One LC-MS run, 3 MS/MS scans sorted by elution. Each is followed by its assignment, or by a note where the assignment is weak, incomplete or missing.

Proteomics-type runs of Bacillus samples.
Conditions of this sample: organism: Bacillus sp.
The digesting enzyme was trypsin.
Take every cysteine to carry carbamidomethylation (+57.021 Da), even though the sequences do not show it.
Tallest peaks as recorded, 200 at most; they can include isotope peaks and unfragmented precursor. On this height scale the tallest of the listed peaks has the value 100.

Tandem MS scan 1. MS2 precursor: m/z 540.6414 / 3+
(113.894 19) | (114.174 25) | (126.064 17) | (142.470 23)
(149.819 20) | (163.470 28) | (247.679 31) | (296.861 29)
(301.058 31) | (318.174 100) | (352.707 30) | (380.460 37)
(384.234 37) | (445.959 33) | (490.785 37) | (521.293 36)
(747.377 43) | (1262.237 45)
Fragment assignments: b(5) 2+ 318.174, b(3) 384.234, b(4) 521.293
Likeliest peptide: RINHNIAALNTLNR
Assignment confidence: tentative
Precursor neutral mass: 1618.902 Da

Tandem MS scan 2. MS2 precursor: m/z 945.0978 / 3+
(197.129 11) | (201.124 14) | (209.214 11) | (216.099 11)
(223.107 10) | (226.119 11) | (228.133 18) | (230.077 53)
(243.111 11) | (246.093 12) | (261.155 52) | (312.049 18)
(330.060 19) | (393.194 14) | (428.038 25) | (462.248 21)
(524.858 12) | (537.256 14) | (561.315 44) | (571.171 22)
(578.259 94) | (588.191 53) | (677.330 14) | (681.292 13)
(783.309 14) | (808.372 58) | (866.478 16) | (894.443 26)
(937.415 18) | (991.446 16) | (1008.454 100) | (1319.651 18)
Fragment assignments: internal VP 197.129, internal TN 216.099, internal QV 228.133, b(2) 230.077, internal MN 246.093, y(2) 261.155, internal PVHQ 462.248, internal PVHQV 561.315, y(5) 578.259, b(5) 588.191, y(6) 677.330, y(7) 808.372, y(8) 937.415, y(9) 1008.454
Likeliest peptide: DNDNEVPVHQVSYTNLAEMVGEMNK
Assignment confidence: good
Chemical formula: C118H185N33O44S2
Bond coverage: 8 of 24
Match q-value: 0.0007
Precursor neutral mass: 2832.272 Da

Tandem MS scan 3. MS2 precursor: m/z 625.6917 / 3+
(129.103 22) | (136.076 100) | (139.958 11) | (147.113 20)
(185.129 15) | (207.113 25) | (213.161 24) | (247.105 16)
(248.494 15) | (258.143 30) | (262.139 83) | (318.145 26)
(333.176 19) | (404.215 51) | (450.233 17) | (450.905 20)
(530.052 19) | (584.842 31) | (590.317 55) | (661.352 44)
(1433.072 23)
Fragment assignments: y(1)-H2O 129.103, imm. Y 136.076, y(1) 147.113, internal IA 185.129, a(2) 207.113, internal VL 213.161, internal ASV 258.143, y(2) 262.139, b(3)-H2O 318.145, y(3) 333.176, y(4) 404.215, y(6) 590.317, y(7) 661.352
Likeliest peptide: AYTAQIAVLAVLASVAADK
Assignment confidence: good
Chemical formula: C85H143N21O26
Bond coverage: 6 of 18
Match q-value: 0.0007
Precursor neutral mass: 1874.053 Da